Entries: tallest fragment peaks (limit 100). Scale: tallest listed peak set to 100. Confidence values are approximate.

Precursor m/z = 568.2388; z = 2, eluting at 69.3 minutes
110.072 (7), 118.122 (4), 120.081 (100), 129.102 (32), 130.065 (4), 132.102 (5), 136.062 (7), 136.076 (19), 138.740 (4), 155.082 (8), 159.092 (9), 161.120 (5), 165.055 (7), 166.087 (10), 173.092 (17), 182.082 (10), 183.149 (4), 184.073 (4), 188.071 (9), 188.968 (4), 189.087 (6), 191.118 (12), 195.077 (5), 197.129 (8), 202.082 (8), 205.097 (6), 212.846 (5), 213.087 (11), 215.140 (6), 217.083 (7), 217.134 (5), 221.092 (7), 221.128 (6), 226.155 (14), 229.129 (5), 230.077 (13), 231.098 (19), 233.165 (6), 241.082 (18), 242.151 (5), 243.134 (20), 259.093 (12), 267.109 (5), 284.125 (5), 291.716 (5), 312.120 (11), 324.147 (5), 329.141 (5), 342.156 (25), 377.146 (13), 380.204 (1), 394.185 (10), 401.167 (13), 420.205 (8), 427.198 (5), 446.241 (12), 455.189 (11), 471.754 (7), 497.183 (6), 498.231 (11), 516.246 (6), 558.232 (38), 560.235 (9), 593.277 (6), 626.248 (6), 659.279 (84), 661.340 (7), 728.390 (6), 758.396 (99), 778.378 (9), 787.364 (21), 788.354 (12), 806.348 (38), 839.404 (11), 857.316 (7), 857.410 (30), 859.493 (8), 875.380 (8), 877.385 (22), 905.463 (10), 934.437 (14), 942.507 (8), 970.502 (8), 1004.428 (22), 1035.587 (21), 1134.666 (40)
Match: EEAFTSEHW (99%)
PTMs: none
Error: +1.1 ppm
Share of listed intensity explained: 35%
Source protein: Dolichyl-diphosphooligosaccharide--protein glycosyltransferase subunit STT3B (STT3B, Q8TCJ2)
Location: 757-765
Organism: Homo sapiens
Residues the ladder does not order: S6-E7
Annotation: y1 +W at 205.097, y2 +H at 342.156, y4 +SE at 558.232, y5 +T at 659.279, y6 +F at 806.348, y7 +A at 877.385, b2 +EE at 259.093, y2-H2O at 324.147, b2-H2O at 241.082, b3-H2O at 312.120, b5-H2O at 560.235, a2 at 231.098, internal TSEH at 455.189, imm. H at 110.072, imm. F at 120.081, imm. W at 159.092
Probable second peptide in the scan: NDFPQTARW, charge 2, m/z 567.77; its peaks: b2 at 230.077, b3 at 377.146, y5 at 661.340, y6 at 758.396, y7 at 905.463

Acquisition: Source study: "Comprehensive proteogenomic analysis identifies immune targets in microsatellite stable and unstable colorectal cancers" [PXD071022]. Organism of origin: Homo sapiens. The sample: material: primary tumor tissue (sigmoid colon); clinical group: colon adenocarcinoma; extract: HLA class I peptides (W6/32 immunoprecipitation). A protease was not used on the sample before the peptides were measured. Spectra were acquired on Orbitrap Ascend.